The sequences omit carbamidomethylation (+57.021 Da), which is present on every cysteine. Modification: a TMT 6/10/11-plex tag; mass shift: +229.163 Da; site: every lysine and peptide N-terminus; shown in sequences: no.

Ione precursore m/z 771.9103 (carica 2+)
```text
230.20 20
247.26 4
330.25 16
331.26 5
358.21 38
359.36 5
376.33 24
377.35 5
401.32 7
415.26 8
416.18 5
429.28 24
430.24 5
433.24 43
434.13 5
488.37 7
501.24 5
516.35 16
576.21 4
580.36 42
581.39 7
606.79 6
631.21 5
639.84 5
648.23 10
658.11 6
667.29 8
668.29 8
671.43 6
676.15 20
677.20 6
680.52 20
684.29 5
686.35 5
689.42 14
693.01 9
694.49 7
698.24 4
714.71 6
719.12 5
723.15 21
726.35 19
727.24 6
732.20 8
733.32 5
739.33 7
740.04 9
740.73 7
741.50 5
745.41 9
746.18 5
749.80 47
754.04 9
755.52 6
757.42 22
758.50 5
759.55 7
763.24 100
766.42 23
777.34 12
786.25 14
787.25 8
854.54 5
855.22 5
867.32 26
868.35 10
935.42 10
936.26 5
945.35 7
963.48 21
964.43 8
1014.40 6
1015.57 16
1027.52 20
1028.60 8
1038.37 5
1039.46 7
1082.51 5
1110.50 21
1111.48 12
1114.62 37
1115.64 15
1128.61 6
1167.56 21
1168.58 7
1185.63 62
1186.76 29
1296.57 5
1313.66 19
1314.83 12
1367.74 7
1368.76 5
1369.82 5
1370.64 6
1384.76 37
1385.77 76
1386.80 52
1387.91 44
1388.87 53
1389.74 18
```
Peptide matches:
- QASCTWFGK, 0.99
Modifications: only the fixed ones
Elemental formula: C64[13C]8H109N15[15N]2O18S
Backbone bonds with an ion: 7 of 8
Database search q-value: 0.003
Taxon: Homo sapiens
Observed mass: 1541.806 Da
Cleavage: one end was not made by the enzyme
Order taken from the database: C4-T5
Assigned peaks:
330.25  a1
358.21  b1
359.36  b1 M+1
376.33  y1
377.35  y1 M+1
401.32  a2
415.26  y2-H2O
429.28  b2
430.24  b2 M+1
433.24  y2
434.13  y2 M+1
488.37  a3
516.35  b3
580.36  y3
581.39  y3 M+1
763.24  prec-H2O++
766.42  y4
777.34  b5
935.42  a6
945.35  b6-H2O
963.48  b6
964.43  b6 M+1
1027.52  y6
1028.60  y6 M+1
1082.51  a7
1110.50  b7
1111.48  b7 M+1
1114.62  y7
1115.64  y7 M+1
1167.56  b8
1185.63  y8
1186.76  y8 M+1

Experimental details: Biological source: Homo sapiens. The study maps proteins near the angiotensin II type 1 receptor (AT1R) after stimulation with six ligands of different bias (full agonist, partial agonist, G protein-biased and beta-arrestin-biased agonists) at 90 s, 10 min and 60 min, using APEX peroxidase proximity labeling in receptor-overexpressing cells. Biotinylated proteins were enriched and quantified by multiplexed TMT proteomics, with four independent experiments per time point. The sample: material: cells (streptavidin-enriched proximity-labeled proteins); genotype: doxycycline-inducible AT1R-APEX overexpression; extract: biotin-streptavidin enrichment; method: TMT multiplexed labeling, Orbitrap. The sample was digested using trypsin. Fragmentation was done with CID. MS2 resolution: low (0.5 m/z tolerance).